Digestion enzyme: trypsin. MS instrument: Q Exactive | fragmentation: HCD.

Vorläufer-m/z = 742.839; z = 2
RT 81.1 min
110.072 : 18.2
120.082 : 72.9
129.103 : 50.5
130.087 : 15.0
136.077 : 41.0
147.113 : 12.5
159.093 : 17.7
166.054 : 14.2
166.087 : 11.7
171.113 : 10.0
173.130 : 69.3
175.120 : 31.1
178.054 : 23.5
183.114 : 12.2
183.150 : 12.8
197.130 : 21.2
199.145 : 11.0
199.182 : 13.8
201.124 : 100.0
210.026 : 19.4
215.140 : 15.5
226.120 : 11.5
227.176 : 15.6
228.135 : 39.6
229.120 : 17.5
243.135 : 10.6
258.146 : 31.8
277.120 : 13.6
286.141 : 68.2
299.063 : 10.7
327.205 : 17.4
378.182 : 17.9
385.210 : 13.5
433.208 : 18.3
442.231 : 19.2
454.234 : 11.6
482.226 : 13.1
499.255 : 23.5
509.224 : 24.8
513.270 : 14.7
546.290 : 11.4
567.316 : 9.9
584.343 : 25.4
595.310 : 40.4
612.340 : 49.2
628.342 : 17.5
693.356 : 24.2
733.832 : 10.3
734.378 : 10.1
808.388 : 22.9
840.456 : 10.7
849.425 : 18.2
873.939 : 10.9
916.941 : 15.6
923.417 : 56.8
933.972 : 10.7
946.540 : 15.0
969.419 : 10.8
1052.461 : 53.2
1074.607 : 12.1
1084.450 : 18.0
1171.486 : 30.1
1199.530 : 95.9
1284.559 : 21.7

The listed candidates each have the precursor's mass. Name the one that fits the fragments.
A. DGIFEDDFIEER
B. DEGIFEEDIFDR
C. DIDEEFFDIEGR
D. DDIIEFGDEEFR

DGIFEDDFIEER, candidate A. Matched b and y ion counts: 9 for A, 2 for B, 2 for C and 1 for D.

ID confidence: almost certain, 99%
Ions assigned:
y1: 175.120
y4: 546.290
y5: 693.356
y6: 808.388
y7: 923.417
y9: 1199.530
b3: 286.141
b4: 433.208
b9: 1052.461
a3: 258.146
parent-18(2+): 733.832
imm. F: 120.082